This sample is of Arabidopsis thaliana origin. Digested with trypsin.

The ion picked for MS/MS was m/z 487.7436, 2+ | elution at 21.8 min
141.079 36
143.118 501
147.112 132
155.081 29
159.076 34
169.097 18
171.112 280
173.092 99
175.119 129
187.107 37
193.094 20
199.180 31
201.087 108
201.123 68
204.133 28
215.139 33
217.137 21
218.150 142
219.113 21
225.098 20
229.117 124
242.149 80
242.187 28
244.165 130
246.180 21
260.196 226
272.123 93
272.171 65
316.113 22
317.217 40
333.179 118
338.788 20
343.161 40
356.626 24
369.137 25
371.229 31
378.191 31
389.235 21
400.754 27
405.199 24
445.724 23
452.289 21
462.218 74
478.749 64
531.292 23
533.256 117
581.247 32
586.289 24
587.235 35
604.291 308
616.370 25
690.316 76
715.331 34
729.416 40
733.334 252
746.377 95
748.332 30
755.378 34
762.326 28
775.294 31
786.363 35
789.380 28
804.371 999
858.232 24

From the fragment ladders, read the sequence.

A precursor at m/z 487.7436 with charge 2+ means a neutral mass of 973.473 Da.

y ions, from the C-terminus, starting at water plus a proton (19.018):
y1 147.112: +128.094 = K
y2 218.150: +71.038 = A
y3 333.179: +115.029 = D
y4 462.218: +129.039 = E
y5 533.256: +71.038 = A
y6 604.291: +71.035 = A
y7 733.334: +129.043 = E
y8 804.371: +71.037 = A
Last y ion to whole peptide (MH+): 170.11 = a gap that may be A + V, or G + L/I (this step gives no order)

Take a proton (1.007) as the start and read the b series from the N-terminus:
b2 171.112: +170.105 = a gap that may be A + V, or G + L/I (this step gives no order)
b3 242.149: +71.037 = A

These singly charged ions give only part of the sequence: {170.105}AEAAEDAK.

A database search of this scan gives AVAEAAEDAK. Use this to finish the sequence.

AV accounts for the 170.105 gap (calc. 170.106).
Total: 973.472 Da calculated, 973.473 Da from the precursor.

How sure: very strong
Annotation:
804.371	y8
143.118	a2
604.291	y6
171.112	b2
733.334	y7
218.150	y2
147.112	y1
333.179	y3
533.256	y5
201.087	AE internal
173.092	AE-CO internal
272.123	AEA internal
242.149	b3
462.218	y4
201.123	y2-NH3
343.161	AEAA internal
786.363	y8-H2O
715.331	y7-H2O
316.113	AED internal